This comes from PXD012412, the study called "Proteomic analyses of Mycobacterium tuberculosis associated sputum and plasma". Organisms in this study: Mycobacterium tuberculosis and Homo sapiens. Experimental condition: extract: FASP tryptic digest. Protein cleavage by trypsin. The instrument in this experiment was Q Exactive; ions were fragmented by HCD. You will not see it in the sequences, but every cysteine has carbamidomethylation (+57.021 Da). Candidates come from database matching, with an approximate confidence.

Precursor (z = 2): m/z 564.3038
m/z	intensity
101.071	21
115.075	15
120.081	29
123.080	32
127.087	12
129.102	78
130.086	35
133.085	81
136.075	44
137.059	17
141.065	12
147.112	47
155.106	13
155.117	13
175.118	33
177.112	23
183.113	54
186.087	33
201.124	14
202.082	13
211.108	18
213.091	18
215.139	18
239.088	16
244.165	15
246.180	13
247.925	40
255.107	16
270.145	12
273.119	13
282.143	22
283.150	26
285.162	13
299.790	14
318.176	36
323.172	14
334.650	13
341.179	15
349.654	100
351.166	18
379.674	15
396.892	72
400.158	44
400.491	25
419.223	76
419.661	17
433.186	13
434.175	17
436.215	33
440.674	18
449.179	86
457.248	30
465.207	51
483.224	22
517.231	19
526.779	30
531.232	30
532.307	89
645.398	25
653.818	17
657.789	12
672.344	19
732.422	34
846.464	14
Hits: {"[Gln->pyro-Glu]-QVANSIITGNK": "99%"}
Molecular formula: C48H82N14O17
Calculated monoisotopic mass: 1126.5982 Da
Intensity explained: 32%
Bonds covered: 7 of 10
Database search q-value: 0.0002
Protein's organism: Homo sapiens
Observed mass: 1126.593 Da
Peak assignments: 532.307 -> y5, 129.102 -> y1-H2O, 419.223 -> y4, 183.113 -> a2, 465.207 -> b5-H2O, 147.112 -> y1, 318.176 -> y3, 130.086 -> y1-NH3, 732.422 -> y7, 282.143 -> b3, 101.071 -> immonium Q, 211.108 -> b2, 255.107 -> internal-ANS-H2O, 846.464 -> y8, 273.119 -> internal-ANS